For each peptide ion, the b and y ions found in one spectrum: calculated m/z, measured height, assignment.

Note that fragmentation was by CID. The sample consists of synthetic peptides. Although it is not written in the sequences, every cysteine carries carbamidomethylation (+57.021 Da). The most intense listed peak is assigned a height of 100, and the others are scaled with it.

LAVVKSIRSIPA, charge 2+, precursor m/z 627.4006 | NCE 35
185.128 5 b2
187.108 14 y2
284.197 20 b3
356.242 2 b7++
383.265 10 b4
434.292 4 b8++
436.272 5 y8++
477.808 7 b9++
485.806 12 y9++
511.360 5 b5
534.350 46 b10++
535.340 43 y10++
543.325 8 y5
570.859 9 y11++
582.877 12 b11++
598.392 5 b6
656.409 10 y6
711.476 3 b7
743.441 62 y7
867.577 5 b8
871.536 40 y8
954.609 6 b9
970.604 16 y9
1067.693 100 b10
1069.673 7 y10

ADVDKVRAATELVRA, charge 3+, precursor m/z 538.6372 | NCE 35
187.071 9 b2
286.140 4 b3
345.224 9 y3
392.719 9 b7++
401.167 11 b4
428.238 4 b8++
458.309 19 y4
463.756 6 b9++
493.791 34 y9++
514.280 4 b10++
529.262 2 b5
543.325 26 y10++
578.801 6 b11++
587.351 15 y5
607.372 79 y11++
628.330 6 b6
635.344 6 b12++
664.886 100 y12++
684.878 2 b13++
688.399 23 y6
714.420 96 y13++
759.436 6 y7
762.928 4 b14++
771.934 21 y14++
830.473 9 y8

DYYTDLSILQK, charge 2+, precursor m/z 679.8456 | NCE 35
275.171 13 y2
279.098 31 b2
388.255 45 y3
442.161 33 b3
459.269 1 y8++
501.340 49 y4
540.800 60 y9++
543.209 29 b4
588.372 88 y5
622.332 12 y10++
658.235 31 b5
701.456 33 y6
771.320 53 b6
816.483 58 y7
858.352 40 b7
917.530 100 y8
971.436 16 b8
1080.594 82 y9
1084.520 28 b9
1212.578 23 b10

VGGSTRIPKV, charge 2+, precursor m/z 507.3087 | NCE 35
157.097 4 b2
214.119 2 b3
246.181 19 y2
301.151 2 b4
306.713 1 y5++
336.195 1 b7++
343.234 28 y3
357.237 1 y6++
384.722 10 b8++
400.753 4 y7++
402.198 1 b5
429.264 16 y8++
448.769 23 b9++
456.318 4 y4
457.775 100 y9++
558.299 11 b6
612.419 3 y5
671.383 69 b7
713.467 7 y6
768.436 3 b8
800.499 4 y7
857.520 7 y8
896.531 3 b9
914.542 8 y9

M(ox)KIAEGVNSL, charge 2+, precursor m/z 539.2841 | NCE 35
219.134 8 y2
276.138 4 b2
333.177 15 y3
373.199 2 b7++
389.222 7 b3
430.221 12 b8++
432.245 3 y4
460.259 24 b4
465.766 12 y9++
473.737 100 b9++
489.267 10 y5
589.301 14 b5
618.309 10 y6
646.323 4 b6
689.346 4 y7
745.391 39 b7
802.430 7 y8
859.434 11 b8
946.466 1 b9